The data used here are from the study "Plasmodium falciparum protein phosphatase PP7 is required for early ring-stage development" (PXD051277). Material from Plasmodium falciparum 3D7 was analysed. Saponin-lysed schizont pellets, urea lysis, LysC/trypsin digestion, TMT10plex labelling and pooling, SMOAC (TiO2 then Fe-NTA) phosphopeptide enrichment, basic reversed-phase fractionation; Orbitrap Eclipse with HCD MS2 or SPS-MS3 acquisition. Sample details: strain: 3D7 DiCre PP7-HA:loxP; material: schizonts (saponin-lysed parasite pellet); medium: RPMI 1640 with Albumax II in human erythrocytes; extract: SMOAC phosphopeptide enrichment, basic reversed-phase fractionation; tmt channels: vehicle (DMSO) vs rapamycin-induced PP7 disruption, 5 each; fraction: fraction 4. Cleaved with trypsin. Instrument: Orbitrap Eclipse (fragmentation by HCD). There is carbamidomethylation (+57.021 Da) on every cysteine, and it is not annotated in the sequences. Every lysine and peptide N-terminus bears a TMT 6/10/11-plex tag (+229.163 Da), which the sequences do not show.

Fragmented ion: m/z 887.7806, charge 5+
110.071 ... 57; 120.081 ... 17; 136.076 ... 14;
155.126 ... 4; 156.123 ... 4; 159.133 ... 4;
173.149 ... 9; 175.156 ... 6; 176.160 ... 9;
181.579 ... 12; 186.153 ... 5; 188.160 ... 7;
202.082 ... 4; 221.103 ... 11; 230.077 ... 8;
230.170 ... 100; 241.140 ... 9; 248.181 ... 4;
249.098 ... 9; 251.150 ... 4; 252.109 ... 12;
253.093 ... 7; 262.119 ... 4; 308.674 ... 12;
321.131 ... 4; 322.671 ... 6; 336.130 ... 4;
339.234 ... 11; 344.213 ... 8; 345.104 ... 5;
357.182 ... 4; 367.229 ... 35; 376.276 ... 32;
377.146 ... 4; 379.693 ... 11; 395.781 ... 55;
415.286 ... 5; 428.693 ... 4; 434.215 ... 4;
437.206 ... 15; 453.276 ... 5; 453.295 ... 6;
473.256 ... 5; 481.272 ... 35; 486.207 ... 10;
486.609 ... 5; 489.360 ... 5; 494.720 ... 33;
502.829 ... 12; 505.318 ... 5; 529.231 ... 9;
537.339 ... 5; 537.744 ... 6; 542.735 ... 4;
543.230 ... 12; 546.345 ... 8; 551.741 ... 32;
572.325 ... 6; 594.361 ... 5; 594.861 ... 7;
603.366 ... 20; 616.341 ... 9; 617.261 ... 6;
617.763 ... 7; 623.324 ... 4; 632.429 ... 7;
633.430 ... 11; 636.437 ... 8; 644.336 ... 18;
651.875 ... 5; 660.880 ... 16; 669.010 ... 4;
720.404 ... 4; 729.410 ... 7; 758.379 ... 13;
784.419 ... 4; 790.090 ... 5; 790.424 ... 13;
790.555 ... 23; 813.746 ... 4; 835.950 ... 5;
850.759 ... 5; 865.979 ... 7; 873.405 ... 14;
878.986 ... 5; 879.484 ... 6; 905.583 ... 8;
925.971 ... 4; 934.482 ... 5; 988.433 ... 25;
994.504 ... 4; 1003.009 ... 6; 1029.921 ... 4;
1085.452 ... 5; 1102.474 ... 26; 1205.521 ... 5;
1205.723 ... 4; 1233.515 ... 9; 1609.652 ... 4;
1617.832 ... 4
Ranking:
1) HNYNDDNMFNDQHNS(ph)IHT(ph)DM(ox)EHDNSVDGKK (0.80)
2) HNYNDDNMFNDQHNS(ph)IHTDM(ox)EHDNS(ph)VDGKK (0.10)
3) HNYNDDNMFNDQHNSIHT(ph)DM(ox)EHDNS(ph)VDGKK (0.10)
Positional isomers that this scan does not fully resolve.
Protein: RNA-binding protein, putative (PF3D7_0723900, Q8IBL4); Residues: 1070-1099; Observed mass: 4433.867 Da
Peak identities, assuming the first: 110.07 imm H; 120.08 imm F; 136.08 imm Y; 202.08 int. NS; 230.08 int. ND; 230.17 tag ion; 241.14 b2++; 251.15 int. IH; 252.11 int. HN; 253.09 int. HD; 262.12 int. FN; 322.67 b3++; 339.23 a1; 345.10 int. NDD; 367.23 b1; 376.28 y1; 377.15 int. FND; 379.69 b4++; 395.78 y3++; 415.29 int. GK; 428.69 b5-NH3++; 437.21 b5++; 453.28 a2; 453.30 y4++; 481.27 b2; 486.21 b6-NH3++; 486.61 y9+++; 494.72 b6++; 502.83 y5++; 537.34 y6-H2O++; 542.74 b7-H2O++; 543.23 b7-NH3++; 546.35 y6++; 551.74 b7++; 594.36 y7-H2O++; 594.86 y7-H2O++ 13C; 603.37 y7++; 616.34 a3; 617.26 b8++; 617.76 b8++ 13C; 644.34 b3; 651.88 y8-H2O++; 660.88 y8++; 720.40 y9-H2O++; 729.41 y9++; 758.38 b4; 790.56 y3; 873.41 b5; 905.58 y4; 988.43 b6; 1085.45 b7-NH3; 1102.47 b7; 1205.52 a8; 1205.72 y7; 1233.52 b8; 1609.65 b11